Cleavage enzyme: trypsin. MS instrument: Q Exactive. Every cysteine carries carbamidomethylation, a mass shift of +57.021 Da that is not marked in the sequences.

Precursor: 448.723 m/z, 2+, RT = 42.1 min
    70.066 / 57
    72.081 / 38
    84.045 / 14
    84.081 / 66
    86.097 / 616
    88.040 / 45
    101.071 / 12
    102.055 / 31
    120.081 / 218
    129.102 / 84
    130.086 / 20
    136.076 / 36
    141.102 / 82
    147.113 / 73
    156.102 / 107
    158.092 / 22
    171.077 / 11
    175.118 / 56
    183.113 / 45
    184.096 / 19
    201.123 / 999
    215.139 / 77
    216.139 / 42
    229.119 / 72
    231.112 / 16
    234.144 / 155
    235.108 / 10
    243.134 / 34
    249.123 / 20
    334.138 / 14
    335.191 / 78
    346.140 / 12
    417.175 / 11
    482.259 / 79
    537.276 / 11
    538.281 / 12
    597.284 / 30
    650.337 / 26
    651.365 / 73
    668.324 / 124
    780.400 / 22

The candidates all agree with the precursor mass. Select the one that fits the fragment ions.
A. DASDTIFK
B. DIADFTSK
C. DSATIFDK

Candidate B: DIADFTSK.

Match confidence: 99%
Fragment annotation: 147.113: y1 | 234.144: y2 | 335.191: y3 | 482.259: y4 | 597.284: y5 | 668.324: y6 | 229.119: b2 | 129.102: y1-H2O | 130.086: y1-NH3 | 88.040: a1 | 201.123: a2 | 231.112: int(FT-H2O) | 249.123: int(FT) | 334.138: int(ADF) | 84.081: imm. K-NH3 | 86.097: imm. L/I | 120.081: imm. F